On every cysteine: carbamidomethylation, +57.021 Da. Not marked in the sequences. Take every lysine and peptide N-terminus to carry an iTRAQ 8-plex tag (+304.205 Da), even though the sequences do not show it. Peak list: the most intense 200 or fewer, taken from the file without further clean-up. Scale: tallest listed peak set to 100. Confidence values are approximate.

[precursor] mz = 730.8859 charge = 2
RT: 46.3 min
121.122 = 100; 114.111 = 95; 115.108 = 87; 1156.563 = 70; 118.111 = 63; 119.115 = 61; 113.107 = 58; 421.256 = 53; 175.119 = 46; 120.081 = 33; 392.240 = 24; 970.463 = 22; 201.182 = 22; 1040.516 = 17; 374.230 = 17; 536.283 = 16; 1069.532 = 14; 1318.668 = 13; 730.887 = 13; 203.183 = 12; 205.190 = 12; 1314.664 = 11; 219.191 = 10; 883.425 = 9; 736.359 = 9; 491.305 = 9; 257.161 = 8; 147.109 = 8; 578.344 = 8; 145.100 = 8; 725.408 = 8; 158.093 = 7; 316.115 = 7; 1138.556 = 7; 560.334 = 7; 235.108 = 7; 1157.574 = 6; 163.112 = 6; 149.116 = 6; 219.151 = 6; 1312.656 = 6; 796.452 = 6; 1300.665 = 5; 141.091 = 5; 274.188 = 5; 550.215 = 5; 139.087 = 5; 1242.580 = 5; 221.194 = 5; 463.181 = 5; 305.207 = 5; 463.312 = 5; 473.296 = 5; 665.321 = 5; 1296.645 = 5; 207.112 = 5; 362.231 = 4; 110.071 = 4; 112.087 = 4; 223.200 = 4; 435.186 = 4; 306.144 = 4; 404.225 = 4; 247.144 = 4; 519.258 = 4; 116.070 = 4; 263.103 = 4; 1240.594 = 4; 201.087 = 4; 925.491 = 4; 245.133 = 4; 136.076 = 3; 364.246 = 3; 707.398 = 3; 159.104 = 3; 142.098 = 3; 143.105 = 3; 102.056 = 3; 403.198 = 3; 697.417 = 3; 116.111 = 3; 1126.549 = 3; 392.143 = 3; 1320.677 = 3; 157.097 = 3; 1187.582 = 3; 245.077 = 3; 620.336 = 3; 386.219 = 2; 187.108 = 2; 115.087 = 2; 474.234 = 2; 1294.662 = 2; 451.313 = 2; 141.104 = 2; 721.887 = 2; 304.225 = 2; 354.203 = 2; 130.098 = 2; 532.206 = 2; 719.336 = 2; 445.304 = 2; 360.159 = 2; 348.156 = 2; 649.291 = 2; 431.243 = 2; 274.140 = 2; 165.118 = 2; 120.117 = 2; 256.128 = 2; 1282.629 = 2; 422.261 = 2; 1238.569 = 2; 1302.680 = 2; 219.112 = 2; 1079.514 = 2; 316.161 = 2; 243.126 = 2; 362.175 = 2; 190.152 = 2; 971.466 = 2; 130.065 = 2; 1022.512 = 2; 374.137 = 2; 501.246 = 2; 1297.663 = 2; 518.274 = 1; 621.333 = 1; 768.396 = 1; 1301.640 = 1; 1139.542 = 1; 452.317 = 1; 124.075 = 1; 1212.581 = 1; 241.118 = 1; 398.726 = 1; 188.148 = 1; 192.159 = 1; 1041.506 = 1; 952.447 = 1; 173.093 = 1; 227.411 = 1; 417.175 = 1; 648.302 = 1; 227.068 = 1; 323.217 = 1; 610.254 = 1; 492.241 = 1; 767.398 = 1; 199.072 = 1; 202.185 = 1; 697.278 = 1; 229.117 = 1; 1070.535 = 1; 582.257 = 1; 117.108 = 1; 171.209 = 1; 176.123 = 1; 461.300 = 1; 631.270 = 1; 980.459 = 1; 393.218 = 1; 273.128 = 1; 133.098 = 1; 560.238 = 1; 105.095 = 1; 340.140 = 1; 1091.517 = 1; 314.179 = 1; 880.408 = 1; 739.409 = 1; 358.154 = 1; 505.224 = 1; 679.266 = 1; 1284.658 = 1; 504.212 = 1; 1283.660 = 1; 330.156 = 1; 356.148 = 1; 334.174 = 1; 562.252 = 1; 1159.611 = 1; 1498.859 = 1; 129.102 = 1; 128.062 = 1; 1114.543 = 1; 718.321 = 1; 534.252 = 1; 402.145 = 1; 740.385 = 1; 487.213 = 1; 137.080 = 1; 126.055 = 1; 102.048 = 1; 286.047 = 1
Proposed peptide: SVSFAEDFVR [99%]
Chemical formula: C59[13C]7H101N16[15N]O20
Monoisotopic mass: 1459.7614 Da
Matched intensity: 66%
Residues the ladder does not order: none
Matched peaks: 121.122 reporter, 114.111 reporter, 115.108 reporter, 118.111 reporter, 119.115 reporter, 113.107 reporter, 421.256 y3, 175.119 y1, 392.240 b1, 970.463 y8, 1040.516 b7, 536.283 y4, 1069.532 y9, 730.887 precursor++, 883.425 y7, 736.359 y6, 491.305 b2, 257.161 y2-NH3, 578.344 b3, 725.408 b4, 158.093 y1-NH3, 316.115 int(AED), 560.334 b3-H2O, 235.108 int(SF), 219.151 int(FV-CO), 796.452 b5, 274.188 y2, 463.181 int(FAED), 463.312 a2, 473.296 b2-H2O, 665.321 y5, 207.112 int(SF-CO), 112.087 imm. R-NH3, 435.186 int(SFAE), 306.144 int(SFA), 404.225 y3-NH3, 247.144 int(FV), 519.258 y4-NH3, 263.103 int(DF), 201.087 int(AE), 925.491 b6, 364.246 a1, 707.398 b4-H2O, 102.056 imm. E, 697.417 a4, 116.111 reporter, 392.143 int(EDF), 1187.582 b8, 245.077 int(ED), 187.108 int(VS), 721.887 precursor-H2O++, 719.336 y6-NH3, 348.156 int(FAE), 120.117 reporter, 422.261 y3 isotope, 219.112 int(FA), 971.466 y8 isotope, 1022.512 b7-H2O, 518.274 y4-H2O, 952.447 y8-H2O, 173.093 int(AE-CO), 648.302 y5-NH3, 227.068 int(ED-H2O), 1070.535 y9 isotope, 117.108 reporter, 176.123 y1 isotope, 334.174 int(VSF)

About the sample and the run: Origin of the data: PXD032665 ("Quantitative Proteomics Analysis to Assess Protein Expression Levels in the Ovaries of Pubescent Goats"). The sample analysed here came from Capra hircus. Digestion: trypsin. Instrument: Q Exactive HF.